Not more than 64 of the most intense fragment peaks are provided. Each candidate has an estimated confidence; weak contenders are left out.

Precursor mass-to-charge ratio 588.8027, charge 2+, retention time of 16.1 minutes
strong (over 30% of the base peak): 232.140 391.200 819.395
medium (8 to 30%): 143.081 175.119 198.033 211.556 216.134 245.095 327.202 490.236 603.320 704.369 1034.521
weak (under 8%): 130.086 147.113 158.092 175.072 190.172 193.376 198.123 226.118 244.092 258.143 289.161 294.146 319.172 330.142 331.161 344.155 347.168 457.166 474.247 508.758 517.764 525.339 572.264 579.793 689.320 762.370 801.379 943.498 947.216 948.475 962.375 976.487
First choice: AASKDTISNNR [very strong, 99%]
Formula: C46H81N17O19; Precursor error: +1.2 ppm; Matched intensity: 36%; Cleavages seen: 8 of 10; Taxon: Mus musculus; Precursor neutral mass: 1175.591 Da; Residues the ladder does not order: S8-N9
Explained peaks: b2 (143.081), y1-NH3 (158.092), y1 (175.119), y2 (289.161), int SKD (331.161), y8^2 (474.247), y4 (490.236), y9-H2O^2 (508.758), y9^2 (517.764), precursor-H2O^2 (579.793), y5 (603.320), y6 (704.369), y7-H2O (801.379), y7 (819.395), y9 (1034.521)

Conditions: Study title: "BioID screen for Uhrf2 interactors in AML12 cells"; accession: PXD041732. The sample was prepared from Mus musculus. Sample details: strain: AML12; material: hepatocyte cell line cells; genotype: doxycycline-inducible Uhrf2-BioID; treatment: doxycycline + MG-132; dose: doxycycline 10 ug/ml, MG-132 5 uM; medium: DMEM, 10% FBS, 1% penicillin/streptomycin, 50 uM biotin; extract: streptavidin pull-down of biotinylated proteins. The digestion used trypsin. MS/MS acquired on Q Exactive HF.